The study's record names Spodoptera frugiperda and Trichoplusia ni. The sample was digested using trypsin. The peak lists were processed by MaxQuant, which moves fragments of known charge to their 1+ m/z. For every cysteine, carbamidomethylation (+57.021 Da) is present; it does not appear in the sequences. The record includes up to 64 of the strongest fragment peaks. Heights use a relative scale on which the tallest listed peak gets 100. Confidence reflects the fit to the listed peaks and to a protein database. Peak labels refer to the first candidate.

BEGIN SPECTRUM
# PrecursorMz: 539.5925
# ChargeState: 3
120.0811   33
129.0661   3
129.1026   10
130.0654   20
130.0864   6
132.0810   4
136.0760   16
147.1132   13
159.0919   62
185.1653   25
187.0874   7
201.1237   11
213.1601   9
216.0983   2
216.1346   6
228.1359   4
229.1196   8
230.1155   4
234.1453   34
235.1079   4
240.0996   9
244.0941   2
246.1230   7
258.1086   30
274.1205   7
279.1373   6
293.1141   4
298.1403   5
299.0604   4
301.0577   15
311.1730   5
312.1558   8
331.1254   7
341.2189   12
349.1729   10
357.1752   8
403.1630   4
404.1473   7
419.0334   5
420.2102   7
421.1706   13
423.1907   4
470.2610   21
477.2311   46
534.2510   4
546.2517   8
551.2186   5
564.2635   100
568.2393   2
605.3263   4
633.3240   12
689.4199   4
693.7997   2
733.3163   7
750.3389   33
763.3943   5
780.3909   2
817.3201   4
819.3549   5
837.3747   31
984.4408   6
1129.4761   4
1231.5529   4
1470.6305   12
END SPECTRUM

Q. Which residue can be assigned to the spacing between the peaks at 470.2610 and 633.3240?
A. The gap comes to 163.0630. The residue that fits is tyrosine (Y), residue mass 163.0633.

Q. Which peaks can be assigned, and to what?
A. y1 +K (147.11) | y2 +S (234.15) | y3 +D (349.17) | y4 +A (420.21) | y5 +G (477.23) | y6 +S (564.26) | y7 +W (750.34) | y8 +S (837.37) | y9 +F (984.44) | b2 +LV (213.16) | b3 +Q (341.22) | b4 +E (470.26) | b5 +Y (633.32) | b6 +F (780.39) | y1-H2O (129.10) | y1-NH3 (130.09) | y2-H2O (216.13) | y5-H2O^2 (230.12) | y6-H2O (546.25) | y6-NH3^2 (274.12) | y7-NH3 (733.32) | y12-H2O^2 (693.80) | a2 (185.17) | a5 (605.33) | internal GA (129.07) | internal SGA (216.10) | internal VQ (228.14) | internal FS (235.11) | internal QE-H2O (240.10) | internal GAD (244.09) | internal QE (258.11) | internal EY (293.11) | internal SGAD (331.13) | internal VQE (357.18) | internal QEY-H2O (403.16) | internal QEY (421.17) | internal QEYF (568.24) | immonium F (120.08) | immonium Y (136.08) | immonium W (159.09)

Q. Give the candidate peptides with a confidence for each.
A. LVQEYFSWSGADSK [secure, 99%]

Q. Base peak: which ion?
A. Ion y6 is the peak at m/z 564.2635: the last 6 residues (SGADSK), charge 1+.

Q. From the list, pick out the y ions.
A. y1, y2, y3, y4, y5, y6, y7, y8 and y9.